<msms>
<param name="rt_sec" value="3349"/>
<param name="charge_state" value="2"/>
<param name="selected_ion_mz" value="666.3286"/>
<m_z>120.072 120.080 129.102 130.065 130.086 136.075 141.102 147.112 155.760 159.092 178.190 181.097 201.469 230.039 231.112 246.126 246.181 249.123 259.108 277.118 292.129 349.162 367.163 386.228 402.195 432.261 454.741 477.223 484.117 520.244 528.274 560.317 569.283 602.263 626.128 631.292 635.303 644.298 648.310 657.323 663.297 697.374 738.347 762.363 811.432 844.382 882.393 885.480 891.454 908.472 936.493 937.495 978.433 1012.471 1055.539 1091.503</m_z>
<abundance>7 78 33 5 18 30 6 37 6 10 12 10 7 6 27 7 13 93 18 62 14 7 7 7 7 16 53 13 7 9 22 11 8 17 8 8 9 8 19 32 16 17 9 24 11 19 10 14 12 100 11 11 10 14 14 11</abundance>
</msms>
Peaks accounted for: F immonium (120.08), y(1)-H2O (129.10), y(1)-NH3 (130.09), y(1) (147.11), W immonium (159.09), y(2) (246.18), a(2) (249.12), b(2)-H2O (259.11), b(2) (277.12), internal-PNH (349.16), y(3) (432.26), y(7)²⁺ (454.74), internal-PNHQ (477.22), y(8)²⁺ (528.27), y(4) (560.32), prec-H2O²⁺ (657.32), internal-PNHQW (663.30), y(5) (697.37), internal-PNHQWV (762.36), b(7)-H2O (882.39), y(7)-NH3 (891.45), y(7) (908.47), y(8) (1055.54)
Candidate: EFFPNHQWVK (firm, 99%)
Monoisotopic mass: 1330.6459 Da
Intensity explained: 66%
Backbone bonds with an ion: 7 of 9
Source protein: Tyrosine-protein phosphatase non-receptor type 1 (PTPN1, P18031)
Organism: Homo sapiens
Measured neutral mass: 1330.643 Da
Residues whose order the peaks leave open: E1-F2, P4-N5

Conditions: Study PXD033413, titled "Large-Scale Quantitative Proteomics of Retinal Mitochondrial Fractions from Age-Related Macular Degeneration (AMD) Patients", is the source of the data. The biological material was derived from Homo sapiens. Sample conditions: material: retinal pigment epithelium, organelle-enriched fraction; clinical group: early AMD (Minnesota Grading System stage 2). The proteins were cleaved with trypsin. Instrument of acquisition: Orbitrap Fusion Lumos.